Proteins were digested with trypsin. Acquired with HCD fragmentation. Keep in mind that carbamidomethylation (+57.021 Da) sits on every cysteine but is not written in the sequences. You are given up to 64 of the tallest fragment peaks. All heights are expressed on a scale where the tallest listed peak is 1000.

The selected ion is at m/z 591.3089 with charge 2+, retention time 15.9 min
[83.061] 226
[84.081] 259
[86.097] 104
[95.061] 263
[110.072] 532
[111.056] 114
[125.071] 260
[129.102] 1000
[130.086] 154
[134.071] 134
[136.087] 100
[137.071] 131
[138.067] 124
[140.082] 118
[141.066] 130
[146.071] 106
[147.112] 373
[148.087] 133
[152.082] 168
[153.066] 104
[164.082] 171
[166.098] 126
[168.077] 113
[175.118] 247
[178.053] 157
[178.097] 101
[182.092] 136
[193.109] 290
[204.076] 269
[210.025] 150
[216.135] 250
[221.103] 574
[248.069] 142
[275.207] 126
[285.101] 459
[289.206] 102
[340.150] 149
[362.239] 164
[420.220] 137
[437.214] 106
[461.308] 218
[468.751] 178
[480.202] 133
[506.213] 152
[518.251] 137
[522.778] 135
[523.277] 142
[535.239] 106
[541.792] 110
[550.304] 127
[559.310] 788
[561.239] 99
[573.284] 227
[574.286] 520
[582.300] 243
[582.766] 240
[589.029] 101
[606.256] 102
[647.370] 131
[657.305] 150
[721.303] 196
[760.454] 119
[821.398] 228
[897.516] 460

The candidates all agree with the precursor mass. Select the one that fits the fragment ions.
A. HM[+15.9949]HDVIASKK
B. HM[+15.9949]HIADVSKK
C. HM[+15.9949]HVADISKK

Candidate B, HM[+15.9949]HIADVSKK. b and y ions matched in the spectrum: 8 for A, 12 for B and 8 for C.

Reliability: confident, 99%
Peak identities: 84.08 -> K-NH3 immonium | 86.10 -> L/I immonium | 110.07 -> H immonium | 129.10 -> y1-H2O | 130.09 -> y1-NH3 | 147.11 -> y1 | 221.10 -> b2-CH4SO | 275.21 -> y2 | 285.10 -> b2 | 362.24 -> y3 | 437.21 -> HIAD internal | 461.31 -> y4 | 518.25 -> b9++ | 522.78 -> y9++ | 523.28 -> y9++ isotope | 535.24 -> b4 | 559.31 -> y5-NH3 | 582.30 -> parent-H2O++ | 647.37 -> y6 | 657.31 -> b6-CH4SO | 721.30 -> b6 | 760.45 -> y7 | 897.52 -> y8